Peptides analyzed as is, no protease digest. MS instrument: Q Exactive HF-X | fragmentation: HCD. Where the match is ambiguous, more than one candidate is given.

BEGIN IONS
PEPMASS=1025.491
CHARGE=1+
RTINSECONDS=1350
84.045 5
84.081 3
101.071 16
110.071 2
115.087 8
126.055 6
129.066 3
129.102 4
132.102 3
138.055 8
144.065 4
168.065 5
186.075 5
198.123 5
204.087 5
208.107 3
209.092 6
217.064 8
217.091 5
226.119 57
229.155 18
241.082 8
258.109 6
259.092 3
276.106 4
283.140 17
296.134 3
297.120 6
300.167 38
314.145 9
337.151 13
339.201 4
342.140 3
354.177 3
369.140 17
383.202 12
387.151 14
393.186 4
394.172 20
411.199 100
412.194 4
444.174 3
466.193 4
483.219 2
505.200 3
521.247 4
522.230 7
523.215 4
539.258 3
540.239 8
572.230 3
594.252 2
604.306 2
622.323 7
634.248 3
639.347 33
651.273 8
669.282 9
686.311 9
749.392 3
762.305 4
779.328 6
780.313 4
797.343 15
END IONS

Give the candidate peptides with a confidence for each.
{"EEQPQGQPI": "99%"}

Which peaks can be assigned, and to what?
imm(E-H2O) = 84.045 | imm(Q) = 101.071 | y1 = 132.102 | y2 = 229.155 | b2 = 259.092 | int(PQG) = 283.140 | int(QGQ) = 314.145 | y3-H2O = 339.201 | int(QPQ) = 354.177 | b3 = 387.151 | int(QPQG) = 411.199 | b4-H2O = 466.193 | int(EQPQ) = 483.219 | b5-H2O = 594.252 | y6-NH3 = 622.323 | y6 = 639.347 | b6-H2O = 651.273 | b6 = 669.282 | b7-H2O = 779.328 | b7-NH3 = 780.313 | b7 = 797.343

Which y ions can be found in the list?
y1, y2 and y6.